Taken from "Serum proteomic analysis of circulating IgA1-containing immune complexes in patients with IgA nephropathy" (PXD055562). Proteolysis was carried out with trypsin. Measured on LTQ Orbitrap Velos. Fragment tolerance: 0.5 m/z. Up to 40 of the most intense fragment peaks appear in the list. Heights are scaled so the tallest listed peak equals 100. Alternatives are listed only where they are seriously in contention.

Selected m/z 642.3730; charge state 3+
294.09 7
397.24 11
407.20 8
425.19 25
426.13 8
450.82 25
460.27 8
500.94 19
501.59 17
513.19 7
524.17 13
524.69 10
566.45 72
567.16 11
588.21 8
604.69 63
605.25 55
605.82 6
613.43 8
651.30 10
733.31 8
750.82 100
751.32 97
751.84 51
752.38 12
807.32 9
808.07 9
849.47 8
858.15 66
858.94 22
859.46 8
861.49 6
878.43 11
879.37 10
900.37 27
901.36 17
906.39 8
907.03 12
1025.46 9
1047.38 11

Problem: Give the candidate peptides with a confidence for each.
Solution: LPTLPEVKFPEVDVLTK
Confidence: confident

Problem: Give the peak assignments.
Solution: 460.27 y4 | 900.37 y8 | 450.82 y8++ | 1047.38 y9 | 524.17 y9++ | 588.21 y10++ | 750.82 y13++ | 500.94 y13+++ | 807.32 y14++ | 858.15 y15++ | 906.39 y16++ | 604.69 y16+++ | 425.19 b4 | 651.30 b6 | 878.43 b8 | 1025.46 b9 | 513.19 b9++ | 733.31 b13++ | 294.09 b3-H2O | 407.20 b4-H2O | 861.49 b8-NH3 | 426.13 b4 isotope | 901.36 y8 isotope

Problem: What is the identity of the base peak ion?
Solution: The ion observed at m/z 750.82 is y13++. It represents the last 13 residues (PEVKFPEVDVLTK), charge 2+.

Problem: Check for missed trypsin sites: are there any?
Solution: The count is 1, after K8.

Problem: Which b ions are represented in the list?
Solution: b4, b6, b8, b9 and b13.

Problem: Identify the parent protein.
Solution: Apolipoprotein B-100 (APOB, P04114), residues 3783 to 3799.